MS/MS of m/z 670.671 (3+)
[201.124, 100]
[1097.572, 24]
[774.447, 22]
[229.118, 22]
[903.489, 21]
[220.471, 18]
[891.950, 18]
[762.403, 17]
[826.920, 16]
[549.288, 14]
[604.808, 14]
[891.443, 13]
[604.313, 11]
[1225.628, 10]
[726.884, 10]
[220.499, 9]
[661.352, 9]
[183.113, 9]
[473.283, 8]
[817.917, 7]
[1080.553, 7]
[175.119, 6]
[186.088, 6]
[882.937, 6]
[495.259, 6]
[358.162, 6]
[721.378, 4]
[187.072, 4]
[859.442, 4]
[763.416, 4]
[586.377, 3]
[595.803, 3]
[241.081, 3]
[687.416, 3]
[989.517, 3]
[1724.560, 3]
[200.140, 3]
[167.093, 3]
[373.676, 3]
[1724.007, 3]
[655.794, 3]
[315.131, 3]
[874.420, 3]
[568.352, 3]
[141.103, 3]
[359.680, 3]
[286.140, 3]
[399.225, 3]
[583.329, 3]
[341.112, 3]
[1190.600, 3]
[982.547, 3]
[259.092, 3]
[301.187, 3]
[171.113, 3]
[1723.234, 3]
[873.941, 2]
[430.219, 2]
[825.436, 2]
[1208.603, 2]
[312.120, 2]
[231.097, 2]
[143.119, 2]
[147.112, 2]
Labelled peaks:
- 175.119: y1
- 473.283: y4
- 687.416: y6
- 774.447: y7
- 903.489: y8
- 1097.572: y9
- 549.288: y9²⁺
- 1225.628: y10
- 726.884: y12²⁺
- 762.403: y13²⁺
- 826.920: y14²⁺
- 891.443: y15²⁺
- 229.118: b2
- 358.162: b3
- 1080.553: y9-NH3
- 1208.603: y10-NH3
- 604.313: y10-H2O²⁺
- 604.808: y10-NH3²⁺
- 661.352: y11-NH3²⁺
- 817.917: y14-H2O²⁺
- 882.937: y15-NH3²⁺
- 201.124: a2
- 186.088: internal AN
- 231.097: internal EE-CO
- 241.081: internal EE-H2O
- 259.092: internal EE
- 315.131: internal EAN
- 891.950: y15²⁺ isotope
Possible peptides:
1. DLEEANIQH[Carbamidomethyl]ESTLANLR - 90%
Theoretical neutral mass: 2008.9814 Da; Share of listed intensity explained: 74%; Cleavages seen: 11 of 16; Measured neutral mass: 2008.991 Da; Stretches of unproven order: D1-L2, N6-I7, T12-L13, A14-L16

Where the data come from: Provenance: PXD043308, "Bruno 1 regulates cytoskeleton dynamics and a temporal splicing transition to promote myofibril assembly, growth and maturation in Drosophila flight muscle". organism=Drosophila melanogaster. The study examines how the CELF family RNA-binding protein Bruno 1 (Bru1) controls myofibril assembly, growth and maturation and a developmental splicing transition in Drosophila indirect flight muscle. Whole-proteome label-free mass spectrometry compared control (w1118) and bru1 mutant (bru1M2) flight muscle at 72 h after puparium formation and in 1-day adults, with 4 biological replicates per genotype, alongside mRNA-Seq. Sample details: material: flight muscle. The digestion used trypsin. Mass spectrometer Q Exactive HF, fragmentation HCD.